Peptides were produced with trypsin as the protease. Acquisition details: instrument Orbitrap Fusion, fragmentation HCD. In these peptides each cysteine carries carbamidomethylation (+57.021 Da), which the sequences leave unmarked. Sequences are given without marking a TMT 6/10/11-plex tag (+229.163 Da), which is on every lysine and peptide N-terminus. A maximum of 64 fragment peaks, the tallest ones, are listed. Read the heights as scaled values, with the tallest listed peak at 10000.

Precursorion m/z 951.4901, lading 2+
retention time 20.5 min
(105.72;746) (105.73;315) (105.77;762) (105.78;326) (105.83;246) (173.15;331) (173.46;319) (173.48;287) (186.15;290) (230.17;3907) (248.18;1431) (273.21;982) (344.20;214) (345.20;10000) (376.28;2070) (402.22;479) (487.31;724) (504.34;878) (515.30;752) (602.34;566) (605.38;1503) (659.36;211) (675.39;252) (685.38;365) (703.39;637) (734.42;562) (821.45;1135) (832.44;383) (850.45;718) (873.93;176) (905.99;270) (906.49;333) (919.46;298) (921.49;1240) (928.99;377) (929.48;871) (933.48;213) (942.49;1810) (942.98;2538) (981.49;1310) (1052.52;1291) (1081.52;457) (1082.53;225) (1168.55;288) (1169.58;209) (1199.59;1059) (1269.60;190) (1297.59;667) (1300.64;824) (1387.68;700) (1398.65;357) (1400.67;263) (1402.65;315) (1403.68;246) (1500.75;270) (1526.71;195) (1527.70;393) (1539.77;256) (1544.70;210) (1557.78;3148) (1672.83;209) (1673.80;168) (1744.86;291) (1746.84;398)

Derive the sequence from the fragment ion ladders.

Charge 2+ and m/z 951.4901 put the neutral mass of the precursor at 1900.966 Da.

y series, read from the C-terminus, starting from water plus a proton (19.018):
y1 376.28: +357.26 = K(+229.16)
y2 504.34: +128.06 = Q
y3 605.38: +101.04 = T
y4 734.42: +129.04 = E
y5 821.45: +87.03 = S
y6 981.49: +160.04 = C(+57.02)
y7 1052.52: +71.03 = A
y8 1199.59: +147.07 = F
y9 1300.64: +101.05 = T
y10 1387.68: +87.04 = S
y11 1500.75: +113.07 = L/I
y12 1557.78: +57.03 = G
Last y ion to whole peptide (MH+): 344.19 = a gap consistent with D, after taking off the terminal +229.16

b ladder (N-terminus first), start = proton (1.007):
b1 345.20: +344.19 = a gap consistent with D, after taking off the terminal +229.16
b2 402.22: +57.02 = G
b3 515.30: +113.08 = L/I
b4 602.34: +87.04 = S
b5 703.39: +101.05 = T
b6 850.45: +147.06 = F
b7 921.49: +71.04 = A
b8 1081.52: +160.03 = C(+57.02)
b9 1168.55: +87.03 = S
b10 1297.59: +129.04 = E
b11 1398.65: +101.06 = T
b12 1526.71: +128.06 = Q
Last b ion to MH+ minus water: 357.25 = K(+229.16)

Putting the steps together: [gap 344.19]GLSTFACSETQK. This is not a full sequence. L stands for leucine or isoleucine, which have the same mass.

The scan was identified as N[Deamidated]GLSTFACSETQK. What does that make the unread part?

The gap of 344.19 is [TMT6plex]-N[Deamidated], calculated 344.190.
Total: 1900.961 Da calculated, 1900.966 Da from the precursor.

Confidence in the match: high, 99%
Marked peaks: 230.17: cleaved tag | 345.20: b1+ | 376.28: y1+ | 402.22: b2+ | 487.31: a3+ | 504.34: y2+ | 515.30: b3+ | 602.34: b4+ | 605.38: y3+ | 675.39: a5+ | 685.38: b5-H2O+ | 703.39: b5+ | 734.42: y4+ | 821.45: y5+ | 832.44: b6-H2O+ | 850.45: b6+ | 921.49: b7+ | 942.49: precursor-H2O++ | 942.98: precursor-NH3++ | 981.49: y6+ | 1052.52: y7+ | 1081.52: b8+ | 1168.55: b9+ | 1199.59: y8+ | 1269.60: a10+ | 1297.59: b10+ | 1300.64: y9+ | 1387.68: y10+ | 1398.65: b11+ | 1500.75: y11+ | 1526.71: b12+ | 1539.77: y12-H2O+ | 1557.78: y12+